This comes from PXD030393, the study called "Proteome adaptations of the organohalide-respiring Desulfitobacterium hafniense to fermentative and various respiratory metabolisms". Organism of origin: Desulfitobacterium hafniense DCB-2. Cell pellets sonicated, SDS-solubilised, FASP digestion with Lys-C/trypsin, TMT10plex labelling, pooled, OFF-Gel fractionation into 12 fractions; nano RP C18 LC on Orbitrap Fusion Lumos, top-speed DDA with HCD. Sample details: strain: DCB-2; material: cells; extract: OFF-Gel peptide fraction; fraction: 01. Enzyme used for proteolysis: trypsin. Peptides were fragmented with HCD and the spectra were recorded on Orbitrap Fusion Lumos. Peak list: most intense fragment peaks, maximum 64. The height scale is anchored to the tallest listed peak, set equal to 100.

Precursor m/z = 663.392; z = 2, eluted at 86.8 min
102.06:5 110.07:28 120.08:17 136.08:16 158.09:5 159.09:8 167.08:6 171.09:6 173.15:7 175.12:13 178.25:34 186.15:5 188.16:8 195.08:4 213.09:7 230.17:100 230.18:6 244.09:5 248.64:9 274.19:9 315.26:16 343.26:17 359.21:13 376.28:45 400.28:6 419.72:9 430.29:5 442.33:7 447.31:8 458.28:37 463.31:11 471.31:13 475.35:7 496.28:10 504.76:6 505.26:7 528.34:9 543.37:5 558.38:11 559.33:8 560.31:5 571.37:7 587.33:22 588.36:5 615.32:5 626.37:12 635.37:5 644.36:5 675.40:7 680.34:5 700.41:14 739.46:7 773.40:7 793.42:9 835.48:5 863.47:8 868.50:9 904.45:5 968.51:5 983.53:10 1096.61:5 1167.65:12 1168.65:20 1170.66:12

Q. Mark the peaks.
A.
| m/z | ion |
|---|---|
| 376.28 | y1 +K[+229.1629] |
| 463.31 | y2 +S |
| 626.37 | y3 +Y |
| 739.46 | y4 +L |
| 868.50 | y5 +E |
| 983.53 | y6 +D |
| 343.26 | b1 +[+229.1629]-L |
| 458.28 | b2 +D |
| 587.33 | b3 +E |
| 700.41 | b4 +L |
| 863.47 | b5 +Y |
| 315.26 | a1 |
| 430.29 | a2 |
| 559.33 | a3 |
| 835.48 | a5 |
| 102.06 | imm(E) |
| 136.08 | imm(Y) |
| 230.17 | intact tag |

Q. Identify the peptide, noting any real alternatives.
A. [+229.1629]-LDELYSK[+229.1629]
Match probability: 99%

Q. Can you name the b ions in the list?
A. b1, b2, b3, b4 and b5.

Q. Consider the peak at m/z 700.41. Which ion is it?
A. At m/z 700.41 the ion is b4, which denotes the first 4 residues (LDEL), charge 1+.

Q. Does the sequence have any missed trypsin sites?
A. No, none.